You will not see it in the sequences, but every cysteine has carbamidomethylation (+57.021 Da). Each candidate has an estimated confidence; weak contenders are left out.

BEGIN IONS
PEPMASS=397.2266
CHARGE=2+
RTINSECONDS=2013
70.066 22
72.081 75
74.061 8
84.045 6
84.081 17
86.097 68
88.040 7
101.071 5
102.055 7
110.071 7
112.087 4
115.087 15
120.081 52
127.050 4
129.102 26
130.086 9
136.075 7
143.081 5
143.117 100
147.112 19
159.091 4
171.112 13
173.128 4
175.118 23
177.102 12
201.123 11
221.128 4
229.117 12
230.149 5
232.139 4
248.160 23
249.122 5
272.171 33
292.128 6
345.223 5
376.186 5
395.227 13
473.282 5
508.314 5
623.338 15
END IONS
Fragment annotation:
147.112: y1 +K
248.160: y2 +T
395.227: y3 +F
508.314: y4 +I
623.338: y5 +D
171.112: b2 +AV
129.102: y1-H2O
130.086: y1-NH3
230.149: y2-H2O
143.117: a2
201.123: int DI-CO
221.128: int FT-CO
229.117: int DI
249.122: int FT
376.186: int DIF
72.081: imm V
74.061: imm T
84.081: imm K-NH3
86.097: imm L/I
88.040: imm D
120.081: imm F
Best match: AVDIFTK (0.99)
Elemental formula: C37H60N8O11
Theoretical neutral mass: 792.4382 Da
Protein: Phenylalanine--tRNA ligase alpha subunit (PTTT1_LOCUS4558, A0A8J9S2H4)
Protein positions: 131-137
Observed mass: 792.439 Da
Order not fixed by the main ion series: A1-V2

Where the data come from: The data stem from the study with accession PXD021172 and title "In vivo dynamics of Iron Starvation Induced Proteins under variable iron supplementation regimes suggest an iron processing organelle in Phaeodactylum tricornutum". Sample origin: Phaeodactylum tricornutum. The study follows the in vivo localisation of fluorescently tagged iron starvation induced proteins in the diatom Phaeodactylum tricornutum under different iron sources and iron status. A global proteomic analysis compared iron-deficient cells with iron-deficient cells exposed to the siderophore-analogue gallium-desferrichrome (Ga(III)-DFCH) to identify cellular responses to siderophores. Experimental condition: material: cells. enzyme=trypsin. MS/MS acquired on Q Exactive Plus.